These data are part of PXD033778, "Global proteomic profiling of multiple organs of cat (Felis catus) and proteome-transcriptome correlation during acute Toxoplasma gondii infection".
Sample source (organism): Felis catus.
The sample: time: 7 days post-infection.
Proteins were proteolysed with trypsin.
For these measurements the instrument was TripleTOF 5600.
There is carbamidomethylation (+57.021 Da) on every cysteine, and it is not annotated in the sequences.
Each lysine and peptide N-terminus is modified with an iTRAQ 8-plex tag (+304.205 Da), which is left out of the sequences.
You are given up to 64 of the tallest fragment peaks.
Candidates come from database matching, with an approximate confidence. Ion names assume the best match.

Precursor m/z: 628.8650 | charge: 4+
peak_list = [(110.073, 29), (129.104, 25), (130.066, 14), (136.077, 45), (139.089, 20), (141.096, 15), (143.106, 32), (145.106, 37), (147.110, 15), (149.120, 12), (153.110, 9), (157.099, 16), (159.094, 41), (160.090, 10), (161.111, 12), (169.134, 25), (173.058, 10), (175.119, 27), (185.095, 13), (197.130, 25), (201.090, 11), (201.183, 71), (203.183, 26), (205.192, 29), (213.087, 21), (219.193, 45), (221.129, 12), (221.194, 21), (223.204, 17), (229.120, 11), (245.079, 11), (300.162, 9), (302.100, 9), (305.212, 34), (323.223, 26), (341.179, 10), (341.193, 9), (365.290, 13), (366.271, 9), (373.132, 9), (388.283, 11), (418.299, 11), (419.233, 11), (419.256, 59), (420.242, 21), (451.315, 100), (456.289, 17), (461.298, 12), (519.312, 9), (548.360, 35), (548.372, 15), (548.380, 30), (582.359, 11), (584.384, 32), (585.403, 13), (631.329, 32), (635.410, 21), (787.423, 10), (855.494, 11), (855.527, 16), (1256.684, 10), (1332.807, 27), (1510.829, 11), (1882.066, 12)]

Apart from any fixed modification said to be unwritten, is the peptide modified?
None to report.

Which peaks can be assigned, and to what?
  451.315 y1 +K
  548.372 y2 +P
  635.410 y3 +S
  419.256 b1 +N
  631.329 b3 +PD
  787.423 b5 +VG
  1332.807 b7 +LK
  136.077 Y immonium
  159.094 W immonium
  305.212 intact tag

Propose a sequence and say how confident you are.
1. NPDVGLKPVWYSPK [probable, 90%]

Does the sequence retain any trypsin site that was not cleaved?
Zero missed sites.